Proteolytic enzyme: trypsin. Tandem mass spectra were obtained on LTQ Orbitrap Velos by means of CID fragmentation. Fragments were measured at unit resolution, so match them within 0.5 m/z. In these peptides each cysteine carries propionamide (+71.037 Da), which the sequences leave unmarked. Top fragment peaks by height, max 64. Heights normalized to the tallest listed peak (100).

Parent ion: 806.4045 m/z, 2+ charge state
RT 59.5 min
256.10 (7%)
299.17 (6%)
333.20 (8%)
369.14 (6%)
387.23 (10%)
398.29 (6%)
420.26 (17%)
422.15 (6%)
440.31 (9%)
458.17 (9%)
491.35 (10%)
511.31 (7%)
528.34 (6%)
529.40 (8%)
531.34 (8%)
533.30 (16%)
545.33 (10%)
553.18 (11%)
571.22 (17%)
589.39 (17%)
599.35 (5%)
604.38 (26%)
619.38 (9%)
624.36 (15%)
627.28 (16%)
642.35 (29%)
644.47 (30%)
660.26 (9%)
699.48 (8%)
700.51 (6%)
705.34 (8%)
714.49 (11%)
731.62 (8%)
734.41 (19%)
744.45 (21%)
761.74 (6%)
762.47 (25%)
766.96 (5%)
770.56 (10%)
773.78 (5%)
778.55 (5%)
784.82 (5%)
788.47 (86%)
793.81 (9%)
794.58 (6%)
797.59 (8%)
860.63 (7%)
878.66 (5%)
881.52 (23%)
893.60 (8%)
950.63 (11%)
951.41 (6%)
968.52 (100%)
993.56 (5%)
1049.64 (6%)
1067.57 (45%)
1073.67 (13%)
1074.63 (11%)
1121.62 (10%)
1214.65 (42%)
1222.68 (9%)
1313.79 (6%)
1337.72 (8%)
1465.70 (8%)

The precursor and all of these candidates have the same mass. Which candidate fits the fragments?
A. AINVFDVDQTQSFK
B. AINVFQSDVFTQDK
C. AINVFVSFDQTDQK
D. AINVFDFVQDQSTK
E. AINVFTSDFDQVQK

Option C, AINVFVSFDQTDQK.

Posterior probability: 99%
Peak identities: 491.35 y(4) | 619.38 y(5) | 734.41 y(6) | 881.52 y(7) | 968.52 y(8) | 1067.57 y(9) | 1214.65 y(10) | 1313.79 y(11) | 299.17 b(3) | 398.29 b(4) | 545.33 b(5) | 644.47 b(6) | 731.62 b(7) | 878.66 b(8) | 993.56 b(9) | 1121.62 b(10) | 1222.68 b(11) | 1337.72 b(12) | 1465.70 b(13) | 1049.64 y(9)-H2O | 528.34 b(5)-NH3 | 627.28 b(6)-NH3 | 860.63 b(8)-H2O | 714.49 b(7)-NH3 or y(12)^2 | 797.59 precursor-H2O^2